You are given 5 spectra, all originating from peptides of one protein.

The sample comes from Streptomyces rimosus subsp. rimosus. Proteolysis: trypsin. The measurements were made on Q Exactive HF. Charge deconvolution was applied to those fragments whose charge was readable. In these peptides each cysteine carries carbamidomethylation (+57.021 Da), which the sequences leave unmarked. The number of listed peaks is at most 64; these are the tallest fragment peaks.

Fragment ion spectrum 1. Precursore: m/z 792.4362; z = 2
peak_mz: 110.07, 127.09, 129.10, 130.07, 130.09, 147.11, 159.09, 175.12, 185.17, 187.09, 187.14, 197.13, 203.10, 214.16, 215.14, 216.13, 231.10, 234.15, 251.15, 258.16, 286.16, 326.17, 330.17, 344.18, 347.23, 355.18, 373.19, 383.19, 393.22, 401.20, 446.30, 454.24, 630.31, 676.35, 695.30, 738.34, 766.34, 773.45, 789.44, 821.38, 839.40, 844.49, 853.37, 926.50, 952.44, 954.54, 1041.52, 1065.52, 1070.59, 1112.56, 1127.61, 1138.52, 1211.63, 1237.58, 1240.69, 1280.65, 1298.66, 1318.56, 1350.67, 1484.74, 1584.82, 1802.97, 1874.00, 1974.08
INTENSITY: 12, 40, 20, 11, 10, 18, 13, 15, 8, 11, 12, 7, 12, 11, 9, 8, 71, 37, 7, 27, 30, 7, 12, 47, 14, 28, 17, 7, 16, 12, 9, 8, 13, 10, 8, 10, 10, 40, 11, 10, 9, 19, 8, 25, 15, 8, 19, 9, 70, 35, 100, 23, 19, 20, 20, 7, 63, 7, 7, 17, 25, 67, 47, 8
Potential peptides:
1) TELLGPEAPLTLSSR: 0.99
Fragment matches:
175.12 → y(1) +R
773.45 → y(7)
844.49 → y(8) +A
1070.59 → y(10) +PE
1127.61 → y(11) +G
1240.69 → y(12) +L
231.10 → b(2) +TE
344.18 → b(3) +L
326.17 → b(3)-H2O
203.10 → a(2)

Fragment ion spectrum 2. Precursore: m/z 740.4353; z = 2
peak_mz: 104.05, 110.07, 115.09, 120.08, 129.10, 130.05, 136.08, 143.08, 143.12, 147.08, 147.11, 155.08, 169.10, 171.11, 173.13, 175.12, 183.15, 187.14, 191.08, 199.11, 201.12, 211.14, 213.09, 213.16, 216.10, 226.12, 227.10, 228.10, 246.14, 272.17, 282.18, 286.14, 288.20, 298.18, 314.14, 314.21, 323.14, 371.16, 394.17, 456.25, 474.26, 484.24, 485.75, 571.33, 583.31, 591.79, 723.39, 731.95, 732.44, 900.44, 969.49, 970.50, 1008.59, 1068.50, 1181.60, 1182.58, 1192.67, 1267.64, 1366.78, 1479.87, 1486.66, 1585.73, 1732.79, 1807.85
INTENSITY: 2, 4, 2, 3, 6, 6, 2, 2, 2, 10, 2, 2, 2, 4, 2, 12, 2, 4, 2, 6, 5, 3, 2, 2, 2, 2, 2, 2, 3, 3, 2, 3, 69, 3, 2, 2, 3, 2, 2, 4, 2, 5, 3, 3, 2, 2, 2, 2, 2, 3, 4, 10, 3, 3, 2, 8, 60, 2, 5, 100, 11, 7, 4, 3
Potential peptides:
1) LPATASVLRPADLR: 0.99
Fragment matches:
175.12 → y(1) +R
288.20 → y(2) +L
474.26 → y(4) +AD
571.33 → y(5) +P
1366.78 → y(13)
211.14 → b(2) +LP
282.18 → b(3) +A
1192.67 → b(12)
1008.59 → y(9)-H2O
183.15 → a(2)
1479.87 → prec

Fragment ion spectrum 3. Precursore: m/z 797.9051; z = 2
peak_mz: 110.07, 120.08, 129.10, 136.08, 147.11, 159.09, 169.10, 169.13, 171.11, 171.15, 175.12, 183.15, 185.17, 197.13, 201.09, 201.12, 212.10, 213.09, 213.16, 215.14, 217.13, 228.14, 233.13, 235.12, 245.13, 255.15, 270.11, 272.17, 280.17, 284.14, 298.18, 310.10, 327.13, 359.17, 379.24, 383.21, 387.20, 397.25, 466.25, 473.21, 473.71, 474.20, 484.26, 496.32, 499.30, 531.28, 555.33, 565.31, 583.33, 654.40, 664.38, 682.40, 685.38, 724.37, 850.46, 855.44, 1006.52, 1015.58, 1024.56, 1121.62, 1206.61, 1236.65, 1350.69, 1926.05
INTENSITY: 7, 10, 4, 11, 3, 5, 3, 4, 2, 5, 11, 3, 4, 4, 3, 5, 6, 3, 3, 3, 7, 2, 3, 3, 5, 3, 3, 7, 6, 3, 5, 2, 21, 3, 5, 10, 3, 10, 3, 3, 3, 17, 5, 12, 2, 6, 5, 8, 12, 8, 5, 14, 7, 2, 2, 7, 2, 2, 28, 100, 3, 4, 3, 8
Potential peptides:
1) FPNDPPEIWNIPR: 0.99
Fragment matches:
175.12 → y(1) +R
272.17 → y(2) +P
499.30 → y(4) +NI
685.38 → y(5) +W
1024.56 → y(8) +PEI
1121.62 → y(9) +P
1236.65 → y(10) +D
1350.69 → y(11) +N
724.37 → y(12)++ +P
245.13 → b(2) +FP
359.17 → b(3) +N
474.20 → b(4) +D
255.15 → y(2)-NH3
217.13 → a(2)
212.10 → internal PN
213.09 → internal DP
228.14 → internal NI
327.13 → internal PND
120.08 → Imm-F
159.09 → Imm-W

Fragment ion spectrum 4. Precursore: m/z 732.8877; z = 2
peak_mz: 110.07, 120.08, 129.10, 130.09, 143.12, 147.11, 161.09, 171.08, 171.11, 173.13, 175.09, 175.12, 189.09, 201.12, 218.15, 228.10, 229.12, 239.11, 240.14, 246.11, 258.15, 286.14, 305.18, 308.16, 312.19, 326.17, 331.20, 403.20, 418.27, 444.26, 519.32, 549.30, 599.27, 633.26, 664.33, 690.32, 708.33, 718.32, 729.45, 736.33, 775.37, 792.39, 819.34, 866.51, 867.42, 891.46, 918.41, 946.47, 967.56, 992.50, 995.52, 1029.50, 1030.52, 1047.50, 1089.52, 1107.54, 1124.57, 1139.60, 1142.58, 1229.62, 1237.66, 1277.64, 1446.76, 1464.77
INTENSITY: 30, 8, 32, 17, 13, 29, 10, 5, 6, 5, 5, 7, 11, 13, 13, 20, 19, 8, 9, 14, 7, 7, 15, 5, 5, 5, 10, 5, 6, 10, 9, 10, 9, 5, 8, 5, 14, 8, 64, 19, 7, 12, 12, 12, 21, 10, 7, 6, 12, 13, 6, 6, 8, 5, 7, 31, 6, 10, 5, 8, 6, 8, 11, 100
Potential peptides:
1) (pyro)-QTLGDTHPLTLSAK: 0.99
Fragment matches:
147.11 → y(1) +K
218.15 → y(2) +A
305.18 → y(3) +S
418.27 → y(4) +L
519.32 → y(5) +T
729.45 → y(7) +PL
866.51 → y(8) +H
967.56 → y(9) +T
1139.60 → y(11) +GD
326.17 → b(3) +(pyro)-QTL
599.27 → b(6) +GDT
736.33 → b(7) +H
946.47 → b(9) +PL
1047.50 → b(10) +T
129.10 → y(1)-H2O
130.09 → y(1)-NH3
201.12 → y(2)-NH3
308.16 → b(3)-H2O
718.32 → b(7)-H2O
1029.50 → b(10)-H2O
1142.58 → b(11)-H2O
1229.62 → b(12)-H2O
708.33 → a(7)
1464.77 → prec
286.14 → internal LGD
312.19 → internal PLT
110.07 → Imm-H

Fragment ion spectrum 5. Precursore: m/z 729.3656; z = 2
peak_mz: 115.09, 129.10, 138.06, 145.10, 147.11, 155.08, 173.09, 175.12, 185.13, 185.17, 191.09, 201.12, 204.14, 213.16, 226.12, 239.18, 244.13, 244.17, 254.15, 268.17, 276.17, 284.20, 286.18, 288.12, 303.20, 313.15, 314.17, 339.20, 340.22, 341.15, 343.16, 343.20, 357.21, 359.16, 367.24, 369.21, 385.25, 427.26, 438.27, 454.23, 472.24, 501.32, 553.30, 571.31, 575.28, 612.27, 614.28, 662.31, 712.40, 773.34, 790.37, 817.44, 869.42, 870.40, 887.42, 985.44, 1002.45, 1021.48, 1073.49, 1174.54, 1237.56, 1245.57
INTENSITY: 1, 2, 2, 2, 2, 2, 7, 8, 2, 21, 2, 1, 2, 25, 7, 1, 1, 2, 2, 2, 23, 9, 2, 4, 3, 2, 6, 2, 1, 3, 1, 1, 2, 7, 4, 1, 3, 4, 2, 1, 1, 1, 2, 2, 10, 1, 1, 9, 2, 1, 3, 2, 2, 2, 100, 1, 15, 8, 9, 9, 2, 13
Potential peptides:
1) VLATADPQSPSDTR: 0.99
Fragment matches:
175.12 → y(1) +R
276.17 → y(2) +T
575.28 → y(5) +PSD
662.31 → y(6) +S
790.37 → y(7) +Q
887.42 → y(8) +P
1002.45 → y(9) +D
1073.49 → y(10) +A
1174.54 → y(11) +T
1245.57 → y(12) +A
213.16 → b(2) +VL
284.20 → b(3) +A
385.25 → b(4) +T
571.31 → b(6) +AD
773.34 → y(7)-NH3
869.42 → y(8)-H2O
870.40 → y(8)-NH3
614.28 → y(12)-H2O++
367.24 → b(4)-H2O
438.27 → b(5)-H2O
553.30 → b(6)-H2O
185.17 → a(2)
145.10 → internal AT-CO
155.08 → internal AT-H2O
173.09 → internal AT
185.13 → internal LA
226.12 → internal PQ
244.13 → internal ATA
268.17 → internal LAT-H2O
286.18 → internal LAT
288.12 → internal TAD
313.15 → internal PQS
341.15 → internal DPQ
357.21 → internal LATA
359.16 → internal ATAD
612.27 → internal PQSPSD

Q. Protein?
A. NB-ARC domain protein (SRIMR7_12925, A0ABY3YYC4).

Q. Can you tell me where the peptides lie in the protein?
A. LPATASVLRPADLR (111-124), FPNDPPEIWNIPR (158-170), VLATADPQSPSDTR (525-538), TELLGPEAPLTLSSR (679-693), QTLGDTHPLTLSAK (932-945).

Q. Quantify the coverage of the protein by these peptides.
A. The sequence coverage is 70 of 1001 residues, equal to 7%.